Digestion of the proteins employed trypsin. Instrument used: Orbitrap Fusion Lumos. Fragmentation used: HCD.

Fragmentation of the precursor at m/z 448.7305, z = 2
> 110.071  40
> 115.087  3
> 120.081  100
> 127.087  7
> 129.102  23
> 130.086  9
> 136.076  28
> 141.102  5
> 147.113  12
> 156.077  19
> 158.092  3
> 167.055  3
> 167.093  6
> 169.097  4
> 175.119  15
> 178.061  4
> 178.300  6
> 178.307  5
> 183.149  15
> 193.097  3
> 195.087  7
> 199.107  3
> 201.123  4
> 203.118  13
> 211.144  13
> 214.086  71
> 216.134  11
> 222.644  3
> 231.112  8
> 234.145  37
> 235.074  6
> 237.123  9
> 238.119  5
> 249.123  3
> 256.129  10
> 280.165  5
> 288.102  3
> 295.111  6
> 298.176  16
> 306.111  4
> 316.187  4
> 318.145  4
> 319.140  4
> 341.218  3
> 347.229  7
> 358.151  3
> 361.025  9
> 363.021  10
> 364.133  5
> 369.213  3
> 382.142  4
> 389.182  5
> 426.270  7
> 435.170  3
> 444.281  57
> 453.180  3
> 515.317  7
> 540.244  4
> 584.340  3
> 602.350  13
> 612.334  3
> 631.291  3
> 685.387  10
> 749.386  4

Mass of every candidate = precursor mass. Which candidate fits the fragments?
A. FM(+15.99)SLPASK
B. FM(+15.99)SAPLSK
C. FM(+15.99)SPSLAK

Option B: FM(+15.99)SAPLSK. In terms of matched b and y ions, the counts are 7 for A, 11 for B and 6 for C.

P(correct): 99%
Peaks accounted for: 120.081 -> imm(F), 444.281 -> y4, 234.145 -> y2, 129.102 -> y1-H2O, 298.176 -> internal-PLS, 183.149 -> internal-PL-CO, 602.350 -> y6, 211.144 -> internal-PL, 147.113 -> y1, 216.134 -> y2-H2O, 256.129 -> internal-SAP, 685.387 -> y7-CH4SO, 130.086 -> y1-NH3, 231.112 -> b2-CH4SO, 426.270 -> y4-H2O, 515.317 -> y5, 347.229 -> y3, 295.111 -> b2, 235.074 -> internal-M(+15.99)S, 238.119 -> internal-SAP-H2O, 364.133 -> b3-H2O, 141.102 -> internal-AP-CO, 389.182 -> b4-CH4SO, 280.165 -> internal-PLS-H2O, 169.097 -> internal-AP, 318.145 -> b3-CH4SO, 306.111 -> internal-M(+15.99)SA, 382.142 -> b3, 749.386 -> y7, 201.123 -> internal-LS, 288.102 -> internal-M(+15.99)SA-H2O, 435.170 -> b4-H2O, 222.644 -> y4++, 584.340 -> y6-H2O, 453.180 -> b4, 369.213 -> internal-SAPL